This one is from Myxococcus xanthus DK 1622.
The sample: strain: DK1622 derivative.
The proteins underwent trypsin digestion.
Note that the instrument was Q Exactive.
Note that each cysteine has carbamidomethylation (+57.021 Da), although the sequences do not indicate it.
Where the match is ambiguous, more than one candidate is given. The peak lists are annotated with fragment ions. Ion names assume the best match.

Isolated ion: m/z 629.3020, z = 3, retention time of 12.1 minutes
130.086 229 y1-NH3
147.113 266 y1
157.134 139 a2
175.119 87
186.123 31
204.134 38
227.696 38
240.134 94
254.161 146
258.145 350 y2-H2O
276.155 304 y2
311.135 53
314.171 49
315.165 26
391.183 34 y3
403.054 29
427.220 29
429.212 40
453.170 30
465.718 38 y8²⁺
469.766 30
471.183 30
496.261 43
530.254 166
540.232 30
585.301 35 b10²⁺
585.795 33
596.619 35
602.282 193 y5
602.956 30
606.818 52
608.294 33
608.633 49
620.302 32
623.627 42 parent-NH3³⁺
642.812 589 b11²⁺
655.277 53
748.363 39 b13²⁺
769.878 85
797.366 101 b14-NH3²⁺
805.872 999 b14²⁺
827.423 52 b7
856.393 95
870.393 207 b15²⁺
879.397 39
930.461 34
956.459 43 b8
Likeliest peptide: ALDRLEEEGRDPNDEK
Estimated probability: 90%
Theoretical neutral mass: 1884.8813 Da; Precursor mass error: +1.5 ppm; Bonds covered: 7 of 15; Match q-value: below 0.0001; From protein: Long-chain-fatty-acid CoA ligase (MXAN_1528, Q1DC43); Location: 229-244; Residues whose order the peaks leave open: A1-E7, G9-R10, P12-N13